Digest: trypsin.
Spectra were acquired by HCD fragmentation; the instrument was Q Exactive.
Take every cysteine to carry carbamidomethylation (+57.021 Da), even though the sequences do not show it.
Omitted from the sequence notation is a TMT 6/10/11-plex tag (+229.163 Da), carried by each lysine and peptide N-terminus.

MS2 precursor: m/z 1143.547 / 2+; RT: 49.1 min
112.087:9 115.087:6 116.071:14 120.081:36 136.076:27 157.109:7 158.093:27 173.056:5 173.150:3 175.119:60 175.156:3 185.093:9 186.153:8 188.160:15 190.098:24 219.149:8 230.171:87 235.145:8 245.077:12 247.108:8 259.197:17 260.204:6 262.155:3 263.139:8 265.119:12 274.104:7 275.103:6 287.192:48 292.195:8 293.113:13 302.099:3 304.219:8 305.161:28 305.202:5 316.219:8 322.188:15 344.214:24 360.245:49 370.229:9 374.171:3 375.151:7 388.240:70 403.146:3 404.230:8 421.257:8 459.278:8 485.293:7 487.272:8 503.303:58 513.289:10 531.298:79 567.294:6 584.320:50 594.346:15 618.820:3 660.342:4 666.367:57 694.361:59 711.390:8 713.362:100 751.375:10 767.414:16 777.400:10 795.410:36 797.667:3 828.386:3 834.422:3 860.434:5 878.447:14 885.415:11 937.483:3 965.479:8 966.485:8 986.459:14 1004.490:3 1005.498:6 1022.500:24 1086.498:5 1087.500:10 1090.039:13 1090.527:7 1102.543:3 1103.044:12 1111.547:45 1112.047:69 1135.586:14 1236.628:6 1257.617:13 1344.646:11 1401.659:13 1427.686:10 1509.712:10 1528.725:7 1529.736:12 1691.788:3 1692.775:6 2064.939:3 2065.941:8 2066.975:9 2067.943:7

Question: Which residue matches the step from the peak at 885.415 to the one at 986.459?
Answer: Between the peaks lies a gap of 101.044, matching threonine (T), for which the residue mass is 101.048.

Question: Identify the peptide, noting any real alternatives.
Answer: GTE[Methyl]YTM[Oxidation]SGLTTGDEYVFR
Reliability: fairly confident

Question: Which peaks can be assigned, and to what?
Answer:
713.362 → y5
230.171 → cleaved tag
531.298 → b3
388.240 → b2
1112.047 → precursor-CH4SO^2+i
175.119 → y1
694.361 → b4
503.303 → a3
666.367 → a4
584.320 → y4
360.245 → a2
287.192 → b1
1111.547 → precursor-CH4SO^2
795.410 → b5
120.081 → immonium F
305.161 → y2-NH3
136.076 → immonium Y
158.093 → y1-NH3
1022.500 → b8-CH4SO
259.197 → a1
767.414 → a5
322.188 → y2
878.447 → b6-CH4SO
1135.586 → b9-CH4SO
986.459 → y8
293.113 → int(EY)
1257.617 → y11
1529.736 → y14-CH4SO+i
245.077 → int(DE)
265.119 → int(YT)
1344.646 → y12
885.415 → y7
1427.686 → y13-CH4SO
1087.500 → y9
513.289 → b3-H2O
777.400 → b5-H2O
370.229 → b2-H2O
112.087 → immonium R-NH3
404.230 → y3-NH3
421.257 → y3
966.485 → b7-CH4SO+i
263.139 → int(YV)
235.145 → int(YV-CO)
247.108 → int(YT-H2O)
965.479 → b7-CH4SO
274.104 → int(TGD)
375.151 → int(TTGD)
1528.725 → y14-CH4SO
157.109 → y1-H2O
1236.628 → b10-CH4SO
567.294 → y4-NH3
275.103 → int(EY-H2O)
1086.498 → b8
173.056 → int(GD)
403.146 → int(TGDE)
1691.788 → y15-CH4SO
302.099 → int(GDE)
828.386 → y6